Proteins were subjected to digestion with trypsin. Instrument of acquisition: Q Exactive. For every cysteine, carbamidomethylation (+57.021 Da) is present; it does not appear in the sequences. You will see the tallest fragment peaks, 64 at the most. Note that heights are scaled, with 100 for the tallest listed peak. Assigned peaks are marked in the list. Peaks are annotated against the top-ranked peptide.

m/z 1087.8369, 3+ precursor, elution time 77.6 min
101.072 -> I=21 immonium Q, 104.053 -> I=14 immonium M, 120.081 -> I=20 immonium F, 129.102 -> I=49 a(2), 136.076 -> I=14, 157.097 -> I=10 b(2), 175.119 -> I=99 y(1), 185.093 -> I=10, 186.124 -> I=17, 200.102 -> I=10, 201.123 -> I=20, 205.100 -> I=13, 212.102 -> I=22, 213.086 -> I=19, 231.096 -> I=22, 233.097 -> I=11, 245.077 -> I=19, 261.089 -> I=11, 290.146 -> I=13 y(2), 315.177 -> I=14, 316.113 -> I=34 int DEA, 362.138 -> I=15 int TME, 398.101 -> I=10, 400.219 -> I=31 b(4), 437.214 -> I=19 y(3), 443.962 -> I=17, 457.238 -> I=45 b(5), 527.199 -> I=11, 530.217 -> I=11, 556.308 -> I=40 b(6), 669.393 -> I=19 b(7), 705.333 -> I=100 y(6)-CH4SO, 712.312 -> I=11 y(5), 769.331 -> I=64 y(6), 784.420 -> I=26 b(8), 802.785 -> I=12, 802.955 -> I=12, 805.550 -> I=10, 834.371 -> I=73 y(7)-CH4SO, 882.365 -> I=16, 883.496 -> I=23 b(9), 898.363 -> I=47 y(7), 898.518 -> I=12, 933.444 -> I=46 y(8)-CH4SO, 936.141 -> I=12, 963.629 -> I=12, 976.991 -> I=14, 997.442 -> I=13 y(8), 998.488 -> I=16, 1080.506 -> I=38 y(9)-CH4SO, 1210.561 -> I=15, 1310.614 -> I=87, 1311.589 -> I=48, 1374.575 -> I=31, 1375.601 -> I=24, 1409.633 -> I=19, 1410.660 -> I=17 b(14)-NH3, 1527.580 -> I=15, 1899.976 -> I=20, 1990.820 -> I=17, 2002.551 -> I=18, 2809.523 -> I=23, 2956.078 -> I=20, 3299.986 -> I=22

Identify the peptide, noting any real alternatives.
VGKDGVIDVDEAQTMETVTEFVEGM[Oxidation]QFDR
Match probability: 99%
Other possibilities: nothing close

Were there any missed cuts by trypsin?
The number of missed sites is 1: after K3.